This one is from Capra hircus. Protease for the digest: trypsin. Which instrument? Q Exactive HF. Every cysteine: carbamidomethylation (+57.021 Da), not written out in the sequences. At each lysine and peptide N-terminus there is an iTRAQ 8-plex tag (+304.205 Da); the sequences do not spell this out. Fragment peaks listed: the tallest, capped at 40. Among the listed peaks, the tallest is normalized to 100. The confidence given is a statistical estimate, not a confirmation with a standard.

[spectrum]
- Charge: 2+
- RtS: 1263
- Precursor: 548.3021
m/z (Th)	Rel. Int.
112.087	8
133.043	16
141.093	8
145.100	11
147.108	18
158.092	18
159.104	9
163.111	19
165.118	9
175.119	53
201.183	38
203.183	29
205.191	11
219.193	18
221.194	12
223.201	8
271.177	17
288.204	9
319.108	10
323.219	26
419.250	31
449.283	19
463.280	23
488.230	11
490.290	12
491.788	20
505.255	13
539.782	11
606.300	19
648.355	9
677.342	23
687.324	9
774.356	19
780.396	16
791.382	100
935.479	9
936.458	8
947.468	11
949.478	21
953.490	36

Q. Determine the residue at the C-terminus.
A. R, arginine.

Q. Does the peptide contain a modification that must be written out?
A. No, there is none to report.

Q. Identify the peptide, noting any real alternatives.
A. {"NATGCLR": "90%"}

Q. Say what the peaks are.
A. y_1 (175.119); y_2 (288.204); y_4 (505.255); y_5 (606.300); y_6 (677.342); b_1 (419.250); b_2 (490.290); b_4 (648.355); y_1-NH3 (158.092); y_2-NH3 (271.177); y_4-NH3 (488.230); b_5-NH3 (791.382); prec-NH3^2 (539.782); int TGC (319.108); imm(R-NH3) (112.087); imm(C(cam)) (133.043)

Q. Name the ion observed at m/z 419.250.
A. The signal at m/z 419.250 corresponds to b_1, namely the first residue (N), charge 1+.